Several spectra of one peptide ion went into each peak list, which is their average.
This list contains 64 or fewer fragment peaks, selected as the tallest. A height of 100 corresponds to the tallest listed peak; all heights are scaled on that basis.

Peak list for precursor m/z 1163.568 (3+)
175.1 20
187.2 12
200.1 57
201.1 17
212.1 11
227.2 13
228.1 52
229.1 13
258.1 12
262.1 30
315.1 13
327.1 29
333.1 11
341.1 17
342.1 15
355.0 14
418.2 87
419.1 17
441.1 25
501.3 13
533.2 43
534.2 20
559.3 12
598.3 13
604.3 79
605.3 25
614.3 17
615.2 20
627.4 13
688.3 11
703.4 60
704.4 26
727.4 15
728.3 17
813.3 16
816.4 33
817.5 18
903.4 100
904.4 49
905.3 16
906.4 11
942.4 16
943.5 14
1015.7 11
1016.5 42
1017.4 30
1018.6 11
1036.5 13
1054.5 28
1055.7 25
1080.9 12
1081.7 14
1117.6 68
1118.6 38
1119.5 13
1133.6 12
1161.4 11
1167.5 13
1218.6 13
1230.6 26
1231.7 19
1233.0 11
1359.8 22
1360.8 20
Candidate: NIVNPSSTGAILC(+57.02)GPN(+0.98)EM(+15.99)QEELTLSLVADGVSR
How sure: weak, 55%
Next best: NIVNPSSTGAILC(+57.02)GPNEM(+15.99)Q(+0.98)EELTLSLVADGVSR (weak, 45%)
Positional isomers that this scan does not fully resolve.
Labelled peaks (top candidate): {"y9": 903.4, "y4": 418.2, "y6": 604.3, "y11": 1117.6, "y7": 703.4, "a2": 200.1, "b2": 228.1, "y9 isotope": 904.4, "y5": 533.2, "y10": 1016.5, "y11 isotope": 1118.6, "y8": 816.4, "y10 isotope": 1017.4, "y2": 262.1, "b3": 327.1, "b11": 1054.5, "y7 isotope": 704.4, "y12": 1230.6, "y6 isotope": 605.3, "b4": 441.1, "y13": 1359.8, "y1": 175.1, "y5 isotope": 534.2, "y13 isotope": 1360.8, "y12 isotope": 1231.7, "y8 isotope": 817.5, "y4 isotope": 419.1, "b8": 813.3, "y20++": 1081.7, "b12": 1167.5, "b11-H2O": 1036.5, "y11++": 559.3, "y21++": 1161.4}

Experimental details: Species: Zea mays. Tandem mass spectra were obtained by HCD. Expect fragment mass errors of up to 0.5 m/z.